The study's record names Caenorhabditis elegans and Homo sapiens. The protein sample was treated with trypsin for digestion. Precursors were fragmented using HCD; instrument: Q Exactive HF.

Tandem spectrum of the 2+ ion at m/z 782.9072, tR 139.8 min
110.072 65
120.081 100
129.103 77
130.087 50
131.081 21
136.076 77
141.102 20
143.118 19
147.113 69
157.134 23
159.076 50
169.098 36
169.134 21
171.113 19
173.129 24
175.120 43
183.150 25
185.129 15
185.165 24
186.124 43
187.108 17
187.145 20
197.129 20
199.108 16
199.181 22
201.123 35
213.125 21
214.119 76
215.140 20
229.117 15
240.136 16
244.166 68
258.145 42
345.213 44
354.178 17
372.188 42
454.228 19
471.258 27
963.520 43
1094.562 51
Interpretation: SAVNVMGFSDIVTPK
Confidence: firm
PTMs: none; Chemical formula: C69H113N17O22S; Calculated mass: 1563.7967 Da; Precursor mass error: +2.0 ppm; Matched intensity: 68%; Backbone bonds with an ion: 8 of 14; Neutral mass: 1563.800 Da; Specificity: one end was not made by the enzyme
Fragment ions: 120.081 is immonium F | 129.103 is y1-18 | 214.119 is internal VN | 147.113 is y1 | 244.166 is y2 | 1094.562 is y10 | 130.087 is y1-17 | 159.076 is b2 | 345.213 is y3 | 186.124 is internal VN-28 | 963.520 is y9 | 372.188 is b4 | 258.145 is b3 | 201.123 is internal VT | 471.258 is b5 | 173.129 is internal VT-28 | 131.081 is a2 | 171.113 is internal AV | 454.228 is b5-17 | 143.118 is internal AV-28 | 354.178 is b4-18 | 240.136 is b3-18 | 199.108 is internal TP | 229.117 is internal DI